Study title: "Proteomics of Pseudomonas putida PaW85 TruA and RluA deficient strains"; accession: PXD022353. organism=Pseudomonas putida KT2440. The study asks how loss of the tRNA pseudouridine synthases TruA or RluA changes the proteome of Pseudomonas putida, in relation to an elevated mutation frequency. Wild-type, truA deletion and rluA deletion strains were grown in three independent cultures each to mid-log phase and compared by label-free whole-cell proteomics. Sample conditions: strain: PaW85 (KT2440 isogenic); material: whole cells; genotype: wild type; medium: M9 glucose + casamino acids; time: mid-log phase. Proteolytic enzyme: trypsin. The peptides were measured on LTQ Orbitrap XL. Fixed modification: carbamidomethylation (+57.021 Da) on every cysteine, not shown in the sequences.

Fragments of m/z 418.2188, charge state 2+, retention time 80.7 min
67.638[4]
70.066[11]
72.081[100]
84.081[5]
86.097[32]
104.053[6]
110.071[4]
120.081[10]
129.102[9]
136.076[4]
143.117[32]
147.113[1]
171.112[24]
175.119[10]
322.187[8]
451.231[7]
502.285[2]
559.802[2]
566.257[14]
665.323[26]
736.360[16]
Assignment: VAVDEFR, fairly high, 95%
PTMs: none; Mass error: -0.6 ppm; Matched intensity: 75%; Protein: Copper resistance protein A (copA-II, Q88C03); Precursor neutral mass: 834.423 Da; Residues the ladder does not order: none
Ion assignments: 175.119 y1, 322.187 y2, 451.231 y3, 566.257 y4, 665.323 y5, 736.360 y6, 171.112 b2, 143.117 a2, 72.081 imm(V), 120.081 imm(F)